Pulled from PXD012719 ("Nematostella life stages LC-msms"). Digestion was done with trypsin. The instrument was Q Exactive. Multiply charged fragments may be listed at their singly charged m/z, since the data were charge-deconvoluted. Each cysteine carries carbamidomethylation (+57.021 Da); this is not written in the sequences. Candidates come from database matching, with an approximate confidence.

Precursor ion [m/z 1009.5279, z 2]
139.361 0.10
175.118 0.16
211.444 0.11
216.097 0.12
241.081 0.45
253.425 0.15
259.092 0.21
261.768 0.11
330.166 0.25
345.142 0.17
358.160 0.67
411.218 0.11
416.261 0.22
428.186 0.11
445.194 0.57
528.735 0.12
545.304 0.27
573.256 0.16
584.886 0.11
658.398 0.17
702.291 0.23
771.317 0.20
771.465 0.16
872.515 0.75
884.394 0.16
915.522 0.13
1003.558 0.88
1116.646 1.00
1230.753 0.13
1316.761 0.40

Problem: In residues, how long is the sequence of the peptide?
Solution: The peptide is 17 residues long.

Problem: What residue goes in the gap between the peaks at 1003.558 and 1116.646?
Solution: Subtraction gives 113.088, which matches the residue mass of leucine or isoleucine (L/I) (113.084).

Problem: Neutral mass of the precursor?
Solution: Neutral mass: 2017.041 Da; formula: (m/z − 1.00728) × 2.

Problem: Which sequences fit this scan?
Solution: {"(ac)-SEVSQESIIMTLLEQIR": "99%"}

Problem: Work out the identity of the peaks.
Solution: 1116.646 [y9] | 1003.558 [y8] | 872.515 [y7] | 358.160 [b3] | 445.194 [b4] | 241.081 [b2-H2O] | 1316.761 [y11] | 545.304 [y4] | 330.166 [a3] | 702.291 [b6] | 416.261 [y3] | 259.092 [b2] | 771.317 [b7-H2O] | 345.142 [int SQE] | 658.398 [y5] | 884.394 [b8-H2O] | 175.118 [y1] | 771.465 [y6] | 573.256 [b5] | 216.097 [int SQ]

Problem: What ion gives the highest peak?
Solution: The ion observed at m/z 1116.646 is y9. It represents the last 9 residues (IMTLLEQIR), charge 1+.

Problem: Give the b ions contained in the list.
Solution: b2, b3, b4, b5 and b6.